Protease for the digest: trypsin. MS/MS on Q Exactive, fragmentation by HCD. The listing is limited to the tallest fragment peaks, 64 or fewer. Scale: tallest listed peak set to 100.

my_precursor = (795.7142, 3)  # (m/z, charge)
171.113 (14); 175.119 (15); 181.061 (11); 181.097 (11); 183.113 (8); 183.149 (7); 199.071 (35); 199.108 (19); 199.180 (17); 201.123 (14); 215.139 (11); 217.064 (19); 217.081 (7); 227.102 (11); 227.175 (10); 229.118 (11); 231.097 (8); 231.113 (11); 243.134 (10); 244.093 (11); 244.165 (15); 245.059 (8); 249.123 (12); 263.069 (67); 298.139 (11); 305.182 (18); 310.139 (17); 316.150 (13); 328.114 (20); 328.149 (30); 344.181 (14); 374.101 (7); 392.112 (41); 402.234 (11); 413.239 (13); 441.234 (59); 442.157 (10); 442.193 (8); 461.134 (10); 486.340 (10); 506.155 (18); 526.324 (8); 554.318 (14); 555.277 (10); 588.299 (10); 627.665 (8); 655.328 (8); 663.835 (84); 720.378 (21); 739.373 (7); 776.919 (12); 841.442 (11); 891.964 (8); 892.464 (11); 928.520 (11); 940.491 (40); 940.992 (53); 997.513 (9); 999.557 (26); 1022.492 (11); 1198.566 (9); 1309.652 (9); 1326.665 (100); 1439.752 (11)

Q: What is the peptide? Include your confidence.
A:
1) M[Oxidation]DENPTELIPEELRNPGEGTK 0.99

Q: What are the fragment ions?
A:
171.11 → int PT-CO
181.10 → int PT-H2O
199.07 → b2-CH4SO+
199.11 → int PT
199.18 → int LI-CO
215.14 → int EL-CO
227.10 → int PE
227.18 → int LI
231.10 → int TE
243.13 → int EL
244.09 → int EN
245.06 → b2-H2O+
263.07 → b2+
305.18 → y3+
310.14 → int PTE-H2O
328.11 → b3-CH4SO+
328.15 → int PTE
344.18 → int TEL
374.10 → b3-H2O+
392.11 → b3+
441.23 → int PTEL
442.16 → b4-CH4SO+
442.19 → int ENPT
506.16 → b4+
554.32 → int PTELI
588.30 → y6+
655.33 → y12-NH3++
663.84 → y12++
720.38 → y13++
739.37 → int PEELRN
776.92 → y14++
841.44 → y15++
891.96 → y16++
892.46 → y16++ isotope
940.49 → y17++
940.99 → y17++ isotope
997.51 → y18++
1326.67 → y12+
1439.75 → y13+

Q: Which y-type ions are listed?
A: y3, y6, y12, y13, y14, y15, y16, y17 and y18.

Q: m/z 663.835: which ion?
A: m/z 663.835 = y12++; the last 12 residues (PEELRNPGEGTK), charge 2+.

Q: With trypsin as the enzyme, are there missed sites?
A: Cleavage was missed after R14, for a total of 1.